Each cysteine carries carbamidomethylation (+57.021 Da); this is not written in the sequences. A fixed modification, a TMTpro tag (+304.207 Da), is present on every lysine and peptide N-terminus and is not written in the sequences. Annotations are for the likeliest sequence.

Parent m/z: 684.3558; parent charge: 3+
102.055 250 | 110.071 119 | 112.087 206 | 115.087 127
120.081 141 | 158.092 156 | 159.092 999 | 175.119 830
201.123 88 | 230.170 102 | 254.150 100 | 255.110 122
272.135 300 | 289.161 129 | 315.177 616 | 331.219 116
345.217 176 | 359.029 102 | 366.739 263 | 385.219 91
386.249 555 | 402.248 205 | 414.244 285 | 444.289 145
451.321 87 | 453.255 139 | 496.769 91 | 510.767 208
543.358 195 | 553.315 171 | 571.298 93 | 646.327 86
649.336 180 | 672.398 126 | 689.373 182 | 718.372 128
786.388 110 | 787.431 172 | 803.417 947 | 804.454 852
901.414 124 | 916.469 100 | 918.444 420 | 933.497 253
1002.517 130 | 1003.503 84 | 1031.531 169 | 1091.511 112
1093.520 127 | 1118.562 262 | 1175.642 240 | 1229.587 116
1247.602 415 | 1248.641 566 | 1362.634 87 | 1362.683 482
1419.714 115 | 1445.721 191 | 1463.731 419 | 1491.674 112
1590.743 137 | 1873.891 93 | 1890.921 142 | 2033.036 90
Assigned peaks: 175.119 y1; 289.161 y2; 402.248 y3; 689.373 y5; 803.417 y6; 918.444 y7; 1031.531 y8; 1118.562 y9; 1247.602 y10; 1362.634 y11; 1491.674 y12; 1590.743 y13; 345.217 b3++; 804.454 b4; 933.497 b5; 510.767 b6++; 1248.641 b8; 1362.683 b9; 1463.731 b10; 158.092 y1-NH3; 272.135 y2-NH3; 385.219 y3-NH3; 571.298 y4-NH3; 786.388 y6-NH3; 901.414 y7-NH3; 1229.587 y10-H2O; 543.358 b2-NH3; 672.398 b3-NH3; 787.431 b4-NH3; 916.469 b5-NH3; 1002.517 b6-H2O; 1003.503 b6-NH3; 1445.721 b10-H2O; 201.123 internal SL; 102.055 imm(E); 112.087 imm(R-NH3); 159.092 imm(W)
Sequence: RVEDESLDNTWLNR (0.99)
Mods: only the fixed ones; Formula: C81[13C]7H140N24[15N]2O30; Calculated mass: 2050.0404 Da; Mass error: +2.5 ppm; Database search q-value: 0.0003; Source protein: Cohesin subunit SA-1 (STAG1, Q8WVM7); Order not fixed by the main ion series: none

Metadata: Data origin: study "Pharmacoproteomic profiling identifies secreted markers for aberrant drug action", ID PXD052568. Material from Homo sapiens was analysed. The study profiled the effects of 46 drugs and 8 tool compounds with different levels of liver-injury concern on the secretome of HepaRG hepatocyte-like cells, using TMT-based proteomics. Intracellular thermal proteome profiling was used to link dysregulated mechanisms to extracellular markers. The protease used was trypsin.